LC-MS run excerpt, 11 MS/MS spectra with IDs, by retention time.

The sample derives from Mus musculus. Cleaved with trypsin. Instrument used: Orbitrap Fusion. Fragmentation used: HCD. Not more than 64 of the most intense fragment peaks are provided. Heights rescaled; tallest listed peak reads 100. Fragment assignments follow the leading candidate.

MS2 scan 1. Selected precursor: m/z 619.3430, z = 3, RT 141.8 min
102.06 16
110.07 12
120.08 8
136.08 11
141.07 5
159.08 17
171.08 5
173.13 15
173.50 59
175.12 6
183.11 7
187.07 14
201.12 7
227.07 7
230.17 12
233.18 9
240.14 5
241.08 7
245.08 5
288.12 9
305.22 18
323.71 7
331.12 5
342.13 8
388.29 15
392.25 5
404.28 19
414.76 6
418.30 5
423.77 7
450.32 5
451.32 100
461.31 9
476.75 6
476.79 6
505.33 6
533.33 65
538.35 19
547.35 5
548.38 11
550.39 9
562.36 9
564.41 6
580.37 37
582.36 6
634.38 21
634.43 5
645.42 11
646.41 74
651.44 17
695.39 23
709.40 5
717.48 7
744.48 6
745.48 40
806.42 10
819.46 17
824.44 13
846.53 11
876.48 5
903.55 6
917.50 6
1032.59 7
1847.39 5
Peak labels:
y1: 451.32
y2: 580.37
y3: 695.39
y4: 824.44
b1: 404.28
b2: 533.33
b3: 646.41
b4: 745.48
b5: 846.53
b6: 903.55
b7: 1032.59
y2-H2O: 562.36
y4-H2O: 806.42
a2: 505.33
a4: 717.48
int(TG-H2O): 141.07
int(TG): 159.08
int(VT-CO): 173.13
int(VT-H2O): 183.11
int(GE): 187.07
int(VT): 201.12
int(ED-H2O): 227.07
int(ED): 245.08
int(TGE): 288.12
immonium E: 102.06
intact tag: 305.22
Ranking:
- [TMTpro]-VELVTGEEDEK[TMTpro], very high
Chemical formula: C68[13C]14H136N14[15N]4O29; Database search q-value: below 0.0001; Protein: E3 SUMO-protein ligase RanBP2 (Ranbp2, Q9ERU9); Organism: Mus musculus

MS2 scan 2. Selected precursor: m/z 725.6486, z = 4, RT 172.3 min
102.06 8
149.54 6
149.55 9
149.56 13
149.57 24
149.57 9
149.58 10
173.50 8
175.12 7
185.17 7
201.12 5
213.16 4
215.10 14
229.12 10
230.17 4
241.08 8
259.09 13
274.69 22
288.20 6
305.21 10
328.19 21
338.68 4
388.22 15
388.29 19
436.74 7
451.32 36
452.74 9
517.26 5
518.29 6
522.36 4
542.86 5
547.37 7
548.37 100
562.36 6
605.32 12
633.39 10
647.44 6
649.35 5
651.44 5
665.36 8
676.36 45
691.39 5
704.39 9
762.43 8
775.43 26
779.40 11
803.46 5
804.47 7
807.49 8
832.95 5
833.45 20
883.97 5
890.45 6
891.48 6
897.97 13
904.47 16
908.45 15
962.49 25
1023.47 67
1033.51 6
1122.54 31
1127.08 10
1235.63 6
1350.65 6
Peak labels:
y1: 451.32
y2: 548.37
y2 2+: 274.69
y3: 647.44
b4: 605.32
b5: 676.36
b6: 775.43
b7: 904.47
b8: 1033.51
b11 2+: 833.45
b12 2+: 897.97
b13 2+: 962.49
b16 2+: 1127.08
int(EAK[TMTpro]): 633.39
int(K[TMTpro]EE): 691.39
int(EEAK[TMTpro]): 762.43
immonium E: 102.06
intact tag: 305.21
Ranking:
- [TMTpro]-EGGGAVEEEAK[TMTpro]EEISEVPK[TMTpro], very high
Chemical formula: C107[13C]21H210N24[15N]6O44; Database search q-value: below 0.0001; Protein: SWI/SNF complex subunit SMARCC2 (Smarcc2, Q6PDG5); Organism: Mus musculus

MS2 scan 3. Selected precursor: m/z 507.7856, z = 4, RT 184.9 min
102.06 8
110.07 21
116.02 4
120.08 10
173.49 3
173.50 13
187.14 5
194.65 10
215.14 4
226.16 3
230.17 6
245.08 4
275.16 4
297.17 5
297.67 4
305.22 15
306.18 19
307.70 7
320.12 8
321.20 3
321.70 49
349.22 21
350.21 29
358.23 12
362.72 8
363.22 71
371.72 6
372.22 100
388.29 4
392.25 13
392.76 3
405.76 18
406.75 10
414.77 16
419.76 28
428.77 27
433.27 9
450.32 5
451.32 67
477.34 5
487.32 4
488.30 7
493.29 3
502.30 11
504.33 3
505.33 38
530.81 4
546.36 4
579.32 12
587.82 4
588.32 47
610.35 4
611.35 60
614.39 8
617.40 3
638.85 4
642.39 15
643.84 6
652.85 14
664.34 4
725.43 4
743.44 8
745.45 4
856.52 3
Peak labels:
y1: 451.32
y1 2+: 226.16
y2: 611.35
y2 2+: 306.18
b1: 392.25
b2: 505.33
b3: 642.39
b3 2+: 321.70
b4: 743.44
b4 2+: 372.22
b5: 856.52
b5 2+: 428.77
b6 2+: 502.30
b7 2+: 530.81
b8 2+: 588.32
b9 2+: 652.85
y2-NH3 2+: 297.67
b2-H2O: 487.32
b4-H2O: 725.43
b4-H2O 2+: 363.22
b5-H2O 2+: 419.76
b6-H2O 2+: 493.29
b8-H2O 2+: 579.32
b9-H2O 2+: 643.84
a2: 477.34
a3: 614.39
int(TL-CO): 187.14
int(TL): 215.14
int(DE): 245.08
int(FGD): 320.12
immonium E: 102.06
immonium H: 110.07
immonium F: 120.08
intact tag: 305.22
Ranking:
- [TMTpro]-SLHTLFGDELC[Carbamidomethyl]K[TMTpro], very high
Chemical formula: C78[13C]14H148N18[15N]4O26S; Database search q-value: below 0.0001; Protein: Albumin (ALB, P02769); Organism: Bos taurus

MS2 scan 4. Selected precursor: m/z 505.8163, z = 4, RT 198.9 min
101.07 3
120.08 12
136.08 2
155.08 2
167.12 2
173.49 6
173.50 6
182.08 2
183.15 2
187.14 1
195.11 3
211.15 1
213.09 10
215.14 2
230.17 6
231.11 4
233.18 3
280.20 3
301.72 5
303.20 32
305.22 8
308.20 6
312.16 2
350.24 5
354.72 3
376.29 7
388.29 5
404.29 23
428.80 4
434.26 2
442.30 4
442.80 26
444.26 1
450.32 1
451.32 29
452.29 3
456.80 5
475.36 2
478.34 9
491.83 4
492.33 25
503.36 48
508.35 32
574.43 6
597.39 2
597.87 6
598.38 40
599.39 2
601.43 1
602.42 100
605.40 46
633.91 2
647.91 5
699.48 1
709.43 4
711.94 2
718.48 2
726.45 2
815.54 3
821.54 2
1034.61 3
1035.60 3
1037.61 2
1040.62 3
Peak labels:
y1: 451.32
y3: 726.45
y6: 1037.61
b1: 452.29
b2 2+: 442.80
b3 2+: 492.33
b5 2+: 598.38
b6 2+: 647.91
b7 2+: 711.94
y3-NH3: 709.43
int(VPD): 312.16
immonium Q: 101.07
immonium F: 120.08
intact tag: 305.22
Ranking:
- [TMTpro]-FK[TMTpro]VPDVQFK[TMTpro], very high
Chemical formula: C78[13C]21H157N15[15N]6O22; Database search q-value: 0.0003; Protein: AHNAK nucleoprotein (Ahnak, E9Q616); Organism: Mus musculus
Probable second peptide in the scan: [TMTpro]-VVVPPLPGK[TMTpro], charge 3, m/z 505.34; its peaks: b2 503.36, y2 508.35, b3 602.42, y3 605.40, b4 699.48, y4 718.48, y5 815.54

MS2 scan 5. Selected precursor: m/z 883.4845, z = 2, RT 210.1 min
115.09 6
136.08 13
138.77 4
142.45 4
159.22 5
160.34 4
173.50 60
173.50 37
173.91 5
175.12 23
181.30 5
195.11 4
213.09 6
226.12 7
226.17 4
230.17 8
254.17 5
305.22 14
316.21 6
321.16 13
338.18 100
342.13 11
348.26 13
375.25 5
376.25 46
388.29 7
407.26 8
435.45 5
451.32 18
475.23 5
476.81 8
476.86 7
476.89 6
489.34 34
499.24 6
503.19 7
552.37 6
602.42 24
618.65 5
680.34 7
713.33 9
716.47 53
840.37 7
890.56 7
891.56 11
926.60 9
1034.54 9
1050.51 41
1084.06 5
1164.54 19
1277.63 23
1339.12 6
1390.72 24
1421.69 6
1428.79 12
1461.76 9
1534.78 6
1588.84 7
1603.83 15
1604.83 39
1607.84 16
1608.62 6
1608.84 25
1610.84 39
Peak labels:
y1: 175.12
y2: 338.18
y5: 680.34
y6: 840.37
y8: 1050.51
y9: 1164.54
y10: 1277.63
y11: 1390.72
b1: 376.25
b2: 489.34
b3: 602.42
b4: 716.47
b6: 926.60
b10: 1428.79
y2-NH3: 321.16
a1: 348.26
int(PLC[Carbamidomethyl]Q): 499.24
int(C[Carbamidomethyl]QVD): 503.19
int(PLC[Carbamidomethyl]QVD): 713.33
immonium Y: 136.08
intact tag: 305.22
Ranking:
- [TMTpro]-AILNPLC[Carbamidomethyl]QVDYR, very high
Chemical formula: C72[13C]7H129N19[15N]2O22S; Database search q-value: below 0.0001; Protein: Protein transport protein Sec23B (Sec23b, Q9D662); Organism: Mus musculus

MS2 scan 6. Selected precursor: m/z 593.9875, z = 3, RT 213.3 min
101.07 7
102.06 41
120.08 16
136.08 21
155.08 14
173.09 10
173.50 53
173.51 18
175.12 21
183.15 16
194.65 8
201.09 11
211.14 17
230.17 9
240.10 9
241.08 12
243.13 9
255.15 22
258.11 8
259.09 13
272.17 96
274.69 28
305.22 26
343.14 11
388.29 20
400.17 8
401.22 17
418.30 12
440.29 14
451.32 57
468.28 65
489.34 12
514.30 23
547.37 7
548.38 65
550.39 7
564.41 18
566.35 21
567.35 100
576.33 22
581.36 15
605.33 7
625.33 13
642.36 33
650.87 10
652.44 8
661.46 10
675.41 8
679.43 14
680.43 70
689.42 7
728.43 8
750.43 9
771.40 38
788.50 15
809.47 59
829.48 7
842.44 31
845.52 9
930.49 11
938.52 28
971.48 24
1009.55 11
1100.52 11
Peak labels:
y1: 175.12
y2: 272.17
y3: 401.22
y4: 514.30
y5: 642.36
y6: 771.40
y7: 842.44
y8: 971.48
y9: 1100.52
b1: 468.28
b2: 567.35
b3: 680.43
b4: 809.47
b5: 938.52
b6: 1009.55
y2-NH3: 255.15
y5-NH3: 625.33
a1: 440.29
a3: 652.44
int(EA-CO): 173.09
int(EA): 201.09
int(EQ-H2O): 240.10
int(EE-H2O): 241.08
int(LE): 243.13
int(EQ): 258.11
int(EE): 259.09
immonium Q: 101.07
immonium E: 102.06
immonium Y: 136.08
intact tag: 305.22
Ranking:
- [TMTpro]-YVLEEAEQLEPR, very high
Chemical formula: C73[13C]7H127N17[15N]2O26; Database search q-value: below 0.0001; Protein: Pre-mRNA-splicing factor 38A (Prpf38a, Q4FK66); Organism: Mus musculus

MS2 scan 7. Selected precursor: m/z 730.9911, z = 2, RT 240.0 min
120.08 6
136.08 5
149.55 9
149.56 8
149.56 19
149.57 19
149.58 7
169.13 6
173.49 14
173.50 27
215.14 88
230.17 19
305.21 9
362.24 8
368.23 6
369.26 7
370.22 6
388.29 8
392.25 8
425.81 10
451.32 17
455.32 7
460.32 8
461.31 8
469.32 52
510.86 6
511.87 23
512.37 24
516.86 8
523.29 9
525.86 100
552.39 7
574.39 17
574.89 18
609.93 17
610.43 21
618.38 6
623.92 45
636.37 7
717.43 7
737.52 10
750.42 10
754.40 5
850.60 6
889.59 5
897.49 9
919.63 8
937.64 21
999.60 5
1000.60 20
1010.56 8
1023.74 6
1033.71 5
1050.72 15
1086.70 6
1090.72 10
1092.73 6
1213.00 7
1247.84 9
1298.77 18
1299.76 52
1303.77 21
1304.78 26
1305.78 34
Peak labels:
y2: 215.14
b1: 737.52
b2: 850.60
b3: 937.64
b4: 1050.72
b4 2+: 525.86
b5 2+: 574.39
b6 2+: 623.92
b3-H2O: 919.63
b4-H2O 2+: 516.86
intact tag: 305.21
b5 2+ 13C: 574.89
Ranking:
- [TMTpro]-K[TMTpro]LSLPVPV, very high
Chemical formula: C57[13C]14H123N11[15N]4O16; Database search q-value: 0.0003; Protein: ER lumen protein-retaining receptor 3 (Kdelr3, Q8R1L4); Organism: Mus musculus

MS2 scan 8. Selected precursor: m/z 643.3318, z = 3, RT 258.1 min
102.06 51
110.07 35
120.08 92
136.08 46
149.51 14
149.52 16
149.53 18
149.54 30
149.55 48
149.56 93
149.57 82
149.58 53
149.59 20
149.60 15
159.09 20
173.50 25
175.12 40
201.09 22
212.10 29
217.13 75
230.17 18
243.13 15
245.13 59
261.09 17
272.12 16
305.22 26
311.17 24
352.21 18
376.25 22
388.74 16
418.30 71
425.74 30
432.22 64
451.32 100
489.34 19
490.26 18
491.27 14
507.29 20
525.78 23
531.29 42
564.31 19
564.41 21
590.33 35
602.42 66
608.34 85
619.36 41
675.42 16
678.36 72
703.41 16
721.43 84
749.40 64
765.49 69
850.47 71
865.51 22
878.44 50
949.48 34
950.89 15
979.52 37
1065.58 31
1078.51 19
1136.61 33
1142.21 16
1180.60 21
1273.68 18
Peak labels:
y1: 175.12
y4: 432.22
y5: 531.29
y6: 678.36
y7: 749.40
y8: 878.44
y9: 949.48
y10: 1078.51
b1: 376.25
b2: 507.29
b3: 608.34
b4: 721.43
b5: 850.47
b6: 979.52
b3-H2O: 590.33
b4-H2O: 703.41
int(AEA): 272.12
immonium E: 102.06
immonium F: 120.08
intact tag: 305.22
Ranking:
- [TMTpro]-AMTLEEAEAFVGAER, very high
Chemical formula: C77[13C]7H135N19[15N]2O28S; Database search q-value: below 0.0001

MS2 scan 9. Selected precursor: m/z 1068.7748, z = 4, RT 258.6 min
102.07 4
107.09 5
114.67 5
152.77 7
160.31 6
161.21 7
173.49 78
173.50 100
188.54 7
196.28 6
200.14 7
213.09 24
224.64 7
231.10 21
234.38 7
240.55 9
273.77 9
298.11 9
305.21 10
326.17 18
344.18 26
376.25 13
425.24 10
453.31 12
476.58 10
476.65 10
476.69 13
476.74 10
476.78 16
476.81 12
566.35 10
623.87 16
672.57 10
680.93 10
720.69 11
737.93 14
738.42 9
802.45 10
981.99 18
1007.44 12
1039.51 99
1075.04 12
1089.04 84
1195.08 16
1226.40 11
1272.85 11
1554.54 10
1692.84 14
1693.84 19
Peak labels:
b1: 376.25
b3 2+: 453.31
b5 2+: 566.35
b6 2+: 623.87
b8 2+: 737.93
b9 2+: 802.45
b12 2+: 981.99
b13 2+: 1039.51
b14 2+: 1089.04
b16 2+: 1195.08
int(PDL): 326.17
int(VPDL): 425.24
intact tag: 305.21
Ranking:
- [TMTpro]-APK[TMTpro]PEDIDEEDDDVPDLVENFDEASK[TMTpro]NEAN, high
Chemical formula: C164[13C]21H286N38[15N]6O70; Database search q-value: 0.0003; Protein: Transcription factor BTF3 homolog 4 (Btf3l4, Q9CQH7); Organism: Mus musculus

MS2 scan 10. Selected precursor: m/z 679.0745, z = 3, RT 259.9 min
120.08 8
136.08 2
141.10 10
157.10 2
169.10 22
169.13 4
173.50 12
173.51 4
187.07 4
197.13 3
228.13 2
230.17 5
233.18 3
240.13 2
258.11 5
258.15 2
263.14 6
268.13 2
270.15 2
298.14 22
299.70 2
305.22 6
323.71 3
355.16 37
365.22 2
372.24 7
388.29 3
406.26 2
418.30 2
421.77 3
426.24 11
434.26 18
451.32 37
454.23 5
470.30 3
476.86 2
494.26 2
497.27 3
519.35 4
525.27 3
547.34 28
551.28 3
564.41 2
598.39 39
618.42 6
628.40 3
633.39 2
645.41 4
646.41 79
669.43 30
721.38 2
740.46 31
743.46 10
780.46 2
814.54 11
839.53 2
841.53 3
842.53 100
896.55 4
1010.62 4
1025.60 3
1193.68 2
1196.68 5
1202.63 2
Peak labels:
y1: 451.32
y2: 598.39
y2 2+: 299.70
y3: 669.43
y4: 740.46
y5: 839.53
y6: 896.55
y7: 1025.60
y9: 1193.68
b1: 434.26
b2: 547.34
b3: 646.41
b4: 743.46
b5: 842.53
b7: 1010.62
b9: 1196.68
b3-H2O: 628.40
a1: 406.26
a2: 519.35
a3: 618.42
a5: 814.54
int(PA-CO): 141.10
int(GV): 157.10
int(PA): 169.10
int(VP-CO): 169.13
int(EG): 187.07
int(VP): 197.13
int(GVA): 228.13
int(AEG): 258.11
int(PAE): 298.14
int(PAEG): 355.16
int(PVPA): 365.22
int(PAEGV): 454.23
int(PVPAE): 494.26
int(PAEGVA): 525.27
int(PVPAEG): 551.28
immonium F: 120.08
intact tag: 305.22
Ranking:
- [TMTpro]-EIVPVPAEGVAAFK[TMTpro], very high
Chemical formula: C83[13C]14H157N17[15N]4O25; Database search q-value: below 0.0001; Protein: E3 ubiquitin-protein ligase TRIM56 (Trim56, Q80VI1); Organism: Mus musculus

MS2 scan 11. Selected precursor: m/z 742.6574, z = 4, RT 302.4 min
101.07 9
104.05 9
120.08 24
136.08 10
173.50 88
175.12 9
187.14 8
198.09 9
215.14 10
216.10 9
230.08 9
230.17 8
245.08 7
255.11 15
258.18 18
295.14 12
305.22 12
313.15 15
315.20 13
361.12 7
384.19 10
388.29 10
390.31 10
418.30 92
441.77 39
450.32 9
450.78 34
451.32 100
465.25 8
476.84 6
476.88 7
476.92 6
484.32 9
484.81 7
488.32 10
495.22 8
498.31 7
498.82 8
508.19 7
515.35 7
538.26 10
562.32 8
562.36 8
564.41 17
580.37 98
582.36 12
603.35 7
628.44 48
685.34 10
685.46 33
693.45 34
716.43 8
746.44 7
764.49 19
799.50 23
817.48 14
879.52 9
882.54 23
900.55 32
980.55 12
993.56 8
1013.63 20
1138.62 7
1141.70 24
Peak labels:
y1: 451.32
y2: 580.37
y3: 693.45
y4: 764.49
y5: 879.52
y6: 993.56
b1: 418.30
b2: 515.35
b3: 628.44
b4: 685.46
b5: 799.50
b6: 900.55
b7: 1013.63
b8: 1141.70
y2-H2O: 562.36
b6-H2O: 882.54
a1: 390.31
int(TI-CO): 187.14
int(NT-H2O): 198.09
int(TI): 215.14
int(NT): 216.10
int(ND): 230.08
int(QPS-H2O): 295.14
int(QPS): 313.15
int(MND): 361.12
int(PSQA): 384.19
int(FMND): 508.19
immonium Q: 101.07
immonium M: 104.05
immonium F: 120.08
intact tag: 305.22
Ranking:
- [TMTpro]-LPIGNTIQPSQAATFMNDAIEK[TMTpro], very high
Chemical formula: C119[13C]14H217N29[15N]4O40S; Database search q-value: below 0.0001; Protein: U4/U6 small nuclear ribonucleoprotein Prp3 (Prpf3, Q922U1); Organism: Mus musculus